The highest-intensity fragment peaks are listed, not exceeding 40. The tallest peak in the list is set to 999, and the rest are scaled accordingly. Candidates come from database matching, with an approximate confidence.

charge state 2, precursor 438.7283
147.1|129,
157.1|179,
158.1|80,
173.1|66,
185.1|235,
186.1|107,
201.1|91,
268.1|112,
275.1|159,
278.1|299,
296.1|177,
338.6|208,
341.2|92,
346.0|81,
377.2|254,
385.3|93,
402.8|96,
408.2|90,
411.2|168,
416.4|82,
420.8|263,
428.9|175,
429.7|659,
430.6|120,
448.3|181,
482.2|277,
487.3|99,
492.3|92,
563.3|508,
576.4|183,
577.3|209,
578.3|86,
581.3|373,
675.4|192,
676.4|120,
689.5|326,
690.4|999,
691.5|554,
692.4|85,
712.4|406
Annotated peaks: 147.1 y1, 173.1 a2, 201.1 b2, 278.1 y2, 296.1 b3-H2O, 338.6 y6²⁺, 377.2 y3, 411.2 b4-H2O, 429.7 precursor-H2O²⁺, 448.3 y4, 482.2 b5-H2O, 563.3 y5, 581.3 b6-H2O, 712.4 b7-H2O
Peptide call: EAIDAVMK
Probability correct: 99%
PTMs: none; Share of listed intensity explained: 44%; Cleavages seen: 6 of 7; From protein: 3-hydroxybutyryl-CoA dehydrogenase (HNR31_001211, A0A7V9Z5M9); Protein positions: 212-219; Protein's organism: Thermaerobacillus caldiproteolyticus; Observed mass: 875.442 Da; Order not shown by the fragments: E1-A2

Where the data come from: Organism of origin: Thermaerobacillus caldiproteolyticus. Culture supernatant after 12 h at 55°C in casein medium; proteins precipitated with TCA/acetone, denatured in guanidine-HCl, reduced, alkylated, trypsin digested, ZipTip C18 desalted; LC-MS/MS on LTQ Orbitrap Elite. Peptides were produced with trypsin as the protease. The spectra come from LTQ Orbitrap Elite, and fragmentation was by CID. Low-resolution MS/MS; allow 0.5 m/z on fragment masses.